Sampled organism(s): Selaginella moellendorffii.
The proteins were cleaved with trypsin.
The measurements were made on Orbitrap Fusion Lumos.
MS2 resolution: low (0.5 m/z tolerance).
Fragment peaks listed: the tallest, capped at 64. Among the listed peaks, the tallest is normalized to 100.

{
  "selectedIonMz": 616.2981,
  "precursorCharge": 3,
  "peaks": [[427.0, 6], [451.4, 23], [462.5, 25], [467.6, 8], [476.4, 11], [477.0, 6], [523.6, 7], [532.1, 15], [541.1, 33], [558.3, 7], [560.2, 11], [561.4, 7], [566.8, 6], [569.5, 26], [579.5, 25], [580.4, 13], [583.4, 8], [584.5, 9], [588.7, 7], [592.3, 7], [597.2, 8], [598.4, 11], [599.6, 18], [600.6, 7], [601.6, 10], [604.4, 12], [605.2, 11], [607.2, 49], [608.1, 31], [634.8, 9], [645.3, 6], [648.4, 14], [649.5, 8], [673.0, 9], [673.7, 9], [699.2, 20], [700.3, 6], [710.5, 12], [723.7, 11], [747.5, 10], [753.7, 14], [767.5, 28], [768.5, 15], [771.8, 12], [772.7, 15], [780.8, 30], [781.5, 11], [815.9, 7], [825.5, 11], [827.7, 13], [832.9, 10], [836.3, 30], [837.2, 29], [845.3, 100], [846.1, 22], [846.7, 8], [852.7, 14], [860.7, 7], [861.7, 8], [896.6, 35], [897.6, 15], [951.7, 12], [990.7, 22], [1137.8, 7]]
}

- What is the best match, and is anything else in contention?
  SAENTLHVVEGMQFER [confident]

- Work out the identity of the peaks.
  427.0 [b8²⁺]; 451.4 [y3]; 467.6 [b9-H2O²⁺]; 476.4 [b9²⁺]; 532.1 [b10-H2O²⁺]; 541.1 [b10²⁺]; 569.5 [b11²⁺]; 579.5 [y4]; 598.4 [b6-H2O]; 673.0 [y11²⁺]; 699.2 [b13²⁺]; 710.5 [y5]; 723.7 [y12²⁺]; 753.7 [b7]; 767.5 [y6]; 768.5 [y6+i]; 772.7 [b14²⁺]; 780.8 [y13²⁺]; 845.3 [y14²⁺]; 852.7 [b8]; 896.6 [y7]; 897.6 [y7+i]; 951.7 [b9]; 1137.8 [b11]

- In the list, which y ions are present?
  y3, y4, y5, y6, y7, y11, y12, y13 and y14.

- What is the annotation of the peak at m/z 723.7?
  m/z 723.7 represents y12²⁺, namely the last 12 residues (TLHVVEGMQFER), charge 2+.

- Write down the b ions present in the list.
  b7, b8, b9, b10, b11, b13 and b14.